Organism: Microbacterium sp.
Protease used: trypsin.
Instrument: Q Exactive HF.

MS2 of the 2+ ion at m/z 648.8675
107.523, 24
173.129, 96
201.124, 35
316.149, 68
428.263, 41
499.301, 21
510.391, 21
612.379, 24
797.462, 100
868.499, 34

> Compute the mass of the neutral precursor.
It comes to 1295.720 Da, via (m/z − 1.00728) × 2.

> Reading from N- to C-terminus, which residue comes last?
Residue: arginine (R).

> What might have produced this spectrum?
SLDLAGQLAPGVR
Match confidence: 99%

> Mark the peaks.
173.129 -> a2, 201.124 -> b2, 316.149 -> b3, 428.263 -> y4, 499.301 -> y5, 612.379 -> y6, 797.462 -> y8, 868.499 -> y9

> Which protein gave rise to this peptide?
5-oxoprolinase/urea amidolyase family protein (F6W70_11615, A0AAD3ZY50, Microbacterium maritypicum), residues 518 to 530 (other genes whose proteins hold it: 3).